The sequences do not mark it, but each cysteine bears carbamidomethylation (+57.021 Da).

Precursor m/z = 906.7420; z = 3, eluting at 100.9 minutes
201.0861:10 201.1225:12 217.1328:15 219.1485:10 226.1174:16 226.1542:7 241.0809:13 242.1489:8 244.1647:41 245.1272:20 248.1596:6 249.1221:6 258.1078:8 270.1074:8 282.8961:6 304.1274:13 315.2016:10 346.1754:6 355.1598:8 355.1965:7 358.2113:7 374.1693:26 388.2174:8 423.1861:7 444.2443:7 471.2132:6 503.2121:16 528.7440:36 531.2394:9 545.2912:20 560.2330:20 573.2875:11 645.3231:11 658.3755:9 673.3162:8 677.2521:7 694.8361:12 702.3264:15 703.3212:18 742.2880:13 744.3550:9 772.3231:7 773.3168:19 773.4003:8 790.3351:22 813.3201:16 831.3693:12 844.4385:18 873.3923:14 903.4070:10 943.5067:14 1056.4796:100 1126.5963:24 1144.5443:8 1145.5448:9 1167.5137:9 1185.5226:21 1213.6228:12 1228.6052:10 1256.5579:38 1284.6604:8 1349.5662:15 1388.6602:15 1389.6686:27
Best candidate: ISNTDCVPFEEGLAEPQEEEEAPK [0.99]
Calculated monoisotopic mass: 2717.2014 Da | Mass error: +1.0 ppm | Share of listed intensity explained: 60% | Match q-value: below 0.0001 | Taxon: Sparus aurata | Residues whose order the peaks leave open: I1-S2, N3-D5, C6-V7, P8-G12, P16-Q17, P23-K24
What each peak is:
y_9 1056.48
y_2 244.16
y_11 1256.56
y_9++ 528.74
internal PFE 374.17
b_7 790.34
y_10 1185.52
internal PFEEG 560.23
internal PF 245.13
b_7-NH3 773.32
internal PQ 226.12
internal PFEE 503.21
internal PF-CO 217.13
b_12 1349.57
y_6 702.33
internal PQEEEE 742.29
b_2 201.12
y_7 831.37
y_5 573.29
y_3 315.20
internal AE 201.09
y_10-H2O 1167.51
b_5 531.24
internal EPQ 355.16
internal GLA 242.15
internal PFEEGL 673.32
internal QE 258.11
y_2-H2O 226.15
b_7-H2O 772.32
y_4 444.24
y_8-H2O++ 471.21
Likely co-fragmented peptide: SSFTPFLQEAPSAEGDK, charge 2, m/z 905.93; its peaks: b_4 423.19, y_7 703.32, y_9 903.41, y_11 1144.54, y_13 1388.66

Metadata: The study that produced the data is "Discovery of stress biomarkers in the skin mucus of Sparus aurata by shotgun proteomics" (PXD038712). The sample comes from Sparus aurata. Sample details: material: skin mucus; treatment: hypoxia. Proteins were cut into peptides with trypsin. Instrument for these spectra: Q Exactive.